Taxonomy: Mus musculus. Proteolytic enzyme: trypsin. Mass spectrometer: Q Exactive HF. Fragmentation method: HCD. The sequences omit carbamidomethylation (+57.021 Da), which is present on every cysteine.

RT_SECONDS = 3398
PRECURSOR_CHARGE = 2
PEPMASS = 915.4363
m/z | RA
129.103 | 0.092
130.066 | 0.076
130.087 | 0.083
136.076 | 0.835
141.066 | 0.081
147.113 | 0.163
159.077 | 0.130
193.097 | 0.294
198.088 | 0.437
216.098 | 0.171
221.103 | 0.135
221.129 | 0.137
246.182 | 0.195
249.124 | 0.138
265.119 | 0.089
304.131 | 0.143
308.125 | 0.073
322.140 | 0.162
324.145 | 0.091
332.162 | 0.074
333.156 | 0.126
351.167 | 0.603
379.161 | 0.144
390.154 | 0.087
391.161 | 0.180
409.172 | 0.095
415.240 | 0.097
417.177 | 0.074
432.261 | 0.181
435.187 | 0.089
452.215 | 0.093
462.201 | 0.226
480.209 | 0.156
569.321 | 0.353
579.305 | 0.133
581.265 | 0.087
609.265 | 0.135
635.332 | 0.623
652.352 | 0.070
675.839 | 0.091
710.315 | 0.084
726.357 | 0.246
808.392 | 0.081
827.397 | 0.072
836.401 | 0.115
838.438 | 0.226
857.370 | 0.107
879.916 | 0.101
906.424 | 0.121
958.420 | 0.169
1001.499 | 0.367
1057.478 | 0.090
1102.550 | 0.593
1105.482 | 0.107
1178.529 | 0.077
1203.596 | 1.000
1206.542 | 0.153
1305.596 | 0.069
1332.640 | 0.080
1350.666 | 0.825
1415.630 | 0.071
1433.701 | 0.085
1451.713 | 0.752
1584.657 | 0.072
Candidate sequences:
1) ASGYTLTSYWMHWVK (firm, 99%)
Monoisotopic mass: 1828.8607 Da
Source protein: HC protein (HC, A0A0C6E3V3)
Protein positions: 43-57
Taxon: Mus musculus
Order taken from the database: L6-M11
Peak annotations: 129.103 is y1-H2O+, 130.087 is y1-NH3+, 136.076 is Y immonium, 141.066 is b2-H2O+, 147.113 is y1+, 159.077 is b2+, 198.088 is b3-H2O+, 216.098 is b3+, 246.182 is y2+, 265.119 is internal-YT, 304.131 is internal-GYT-H2O, 308.125 is internal-SGY, 322.140 is internal-GYT, 324.145 is internal-HW, 351.167 is a4+, 379.161 is b4+, 409.172 is internal-SGYT, 415.240 is y3-NH3+, 432.261 is y3+, 452.215 is a5+, 462.201 is b5-H2O+, 480.209 is b5+, 569.321 is y4+, 675.839 is y10++, 726.357 is y11++, 827.397 is y13-H2O++, 836.401 is y13++, 879.916 is y14++, 906.424 is parent-H2O++, 1350.666 is y10+, 1433.701 is y11-H2O+, 1451.713 is y11+